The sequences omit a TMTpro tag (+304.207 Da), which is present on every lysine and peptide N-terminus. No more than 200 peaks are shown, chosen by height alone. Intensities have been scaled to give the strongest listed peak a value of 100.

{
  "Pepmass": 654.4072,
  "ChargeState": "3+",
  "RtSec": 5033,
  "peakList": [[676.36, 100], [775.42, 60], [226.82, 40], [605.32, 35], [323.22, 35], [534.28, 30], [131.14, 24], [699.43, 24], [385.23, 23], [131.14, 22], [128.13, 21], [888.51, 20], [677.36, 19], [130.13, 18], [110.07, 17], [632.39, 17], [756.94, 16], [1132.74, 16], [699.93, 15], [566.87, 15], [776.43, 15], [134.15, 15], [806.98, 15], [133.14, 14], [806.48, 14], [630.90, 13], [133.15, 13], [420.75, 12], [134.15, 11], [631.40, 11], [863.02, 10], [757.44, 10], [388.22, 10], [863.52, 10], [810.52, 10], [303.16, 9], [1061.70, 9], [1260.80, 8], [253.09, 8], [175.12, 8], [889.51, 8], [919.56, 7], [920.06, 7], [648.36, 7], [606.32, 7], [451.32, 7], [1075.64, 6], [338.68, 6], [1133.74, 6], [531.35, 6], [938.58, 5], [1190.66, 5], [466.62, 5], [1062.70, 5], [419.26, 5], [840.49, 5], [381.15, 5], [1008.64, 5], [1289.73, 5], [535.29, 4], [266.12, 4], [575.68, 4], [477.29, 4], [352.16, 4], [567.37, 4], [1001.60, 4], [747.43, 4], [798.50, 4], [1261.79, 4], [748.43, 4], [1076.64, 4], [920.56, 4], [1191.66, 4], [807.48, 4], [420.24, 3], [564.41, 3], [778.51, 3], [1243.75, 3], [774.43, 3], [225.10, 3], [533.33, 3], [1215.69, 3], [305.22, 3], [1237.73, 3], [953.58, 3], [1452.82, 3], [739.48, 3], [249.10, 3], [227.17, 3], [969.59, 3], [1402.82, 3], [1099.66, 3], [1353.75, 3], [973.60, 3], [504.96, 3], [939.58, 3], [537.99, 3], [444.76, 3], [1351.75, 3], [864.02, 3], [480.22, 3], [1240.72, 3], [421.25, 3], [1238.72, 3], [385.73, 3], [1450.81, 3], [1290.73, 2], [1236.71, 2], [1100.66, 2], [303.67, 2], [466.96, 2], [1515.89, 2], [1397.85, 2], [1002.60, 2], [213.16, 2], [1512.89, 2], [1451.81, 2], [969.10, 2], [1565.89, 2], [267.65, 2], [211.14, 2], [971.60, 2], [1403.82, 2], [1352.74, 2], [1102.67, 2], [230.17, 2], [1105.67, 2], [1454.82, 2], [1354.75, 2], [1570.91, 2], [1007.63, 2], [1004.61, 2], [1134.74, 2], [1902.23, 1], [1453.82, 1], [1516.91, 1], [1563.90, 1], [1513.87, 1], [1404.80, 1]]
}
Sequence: DLVHAIPLYAIK [0.90]
Modified residues: only the fixed ones; Chemical formula: C81[13C]14H155N17[15N]4O22; Monoisotopic mass: 1960.2007 Da; Backbone bonds with an ion: 9 of 11; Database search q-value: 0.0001; Observed mass: 1960.200 Da; Order not shown by the fragments: P7-L8, Y9-A10
Fragment matches:
| m/z | ion |
|---|---|
| 110.07 | imm(H) |
| 128.13 | reporter ion |
| 130.13 | reporter ion |
| 131.14 | reporter ion |
| 131.14 | reporter ion |
| 133.14 | reporter ion |
| 133.15 | reporter ion |
| 134.15 | reporter ion |
| 134.15 | reporter ion |
| 305.22 | intact tag |
| 385.23 | b4^2 |
| 385.73 | b4^2 isotope |
| 420.24 | b1 |
| 420.75 | b5^2 |
| 421.25 | b5^2 isotope |
| 451.32 | y1 |
| 477.29 | b6^2 |
| 533.33 | b2 |
| 564.41 | y2 |
| 632.39 | b3 |
| 798.50 | y4 |
| 840.49 | b5 |
| 953.58 | b6 |
| 1008.64 | y6 |

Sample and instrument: Protease used: trypsin. Instrument = Orbitrap Fusion Lumos.